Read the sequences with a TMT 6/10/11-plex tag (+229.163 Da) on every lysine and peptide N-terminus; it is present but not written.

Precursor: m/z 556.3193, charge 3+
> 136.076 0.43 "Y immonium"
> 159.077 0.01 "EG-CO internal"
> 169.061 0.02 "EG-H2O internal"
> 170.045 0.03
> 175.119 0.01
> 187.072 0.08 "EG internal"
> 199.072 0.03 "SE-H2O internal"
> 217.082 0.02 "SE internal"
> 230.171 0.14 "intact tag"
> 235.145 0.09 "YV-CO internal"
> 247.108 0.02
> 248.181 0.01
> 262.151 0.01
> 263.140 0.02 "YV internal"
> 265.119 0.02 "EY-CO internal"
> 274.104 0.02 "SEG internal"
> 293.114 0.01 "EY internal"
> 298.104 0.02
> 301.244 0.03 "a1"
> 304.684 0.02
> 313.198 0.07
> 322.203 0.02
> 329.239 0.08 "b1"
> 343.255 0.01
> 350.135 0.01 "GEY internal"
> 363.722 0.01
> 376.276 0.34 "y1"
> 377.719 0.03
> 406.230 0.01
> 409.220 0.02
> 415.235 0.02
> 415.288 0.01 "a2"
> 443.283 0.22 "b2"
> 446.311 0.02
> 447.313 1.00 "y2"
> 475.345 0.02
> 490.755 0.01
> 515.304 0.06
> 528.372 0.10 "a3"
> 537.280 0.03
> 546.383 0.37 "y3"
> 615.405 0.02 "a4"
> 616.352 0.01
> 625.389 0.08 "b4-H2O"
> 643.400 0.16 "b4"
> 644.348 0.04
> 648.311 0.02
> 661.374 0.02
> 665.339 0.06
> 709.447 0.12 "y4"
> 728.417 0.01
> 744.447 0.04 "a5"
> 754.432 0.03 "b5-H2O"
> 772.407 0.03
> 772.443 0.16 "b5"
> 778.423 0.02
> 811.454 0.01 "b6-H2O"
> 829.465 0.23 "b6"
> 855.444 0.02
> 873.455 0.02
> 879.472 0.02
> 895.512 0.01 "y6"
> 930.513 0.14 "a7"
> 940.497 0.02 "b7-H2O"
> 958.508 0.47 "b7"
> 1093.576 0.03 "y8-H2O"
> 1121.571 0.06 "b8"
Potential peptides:
#1 VNISEGEYVAK | 99%
Elemental formula: C69[13C]8H125N15[15N]2O23
Monoisotopic mass: 1665.9343 Da
Error: +1.0 ppm
Explained intensity: 87%
Bonds covered: 9 of 10
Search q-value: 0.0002
From protein: Titin (sls, Q9I7U4)
Residues: 8146-8156
Order not shown by the fragments: I3-S4

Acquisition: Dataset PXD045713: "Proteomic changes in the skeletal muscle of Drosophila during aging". Species: Drosophila melanogaster. Sample details: run type: fraction series; strain: w1118; material: thorax (skeletal muscle), male; mixed conditions: age 1 week and 8 weeks; fraction: 15. Peptides were generated by digestion with trypsin. Instrument used: Orbitrap Fusion. Fragmentation used: HCD.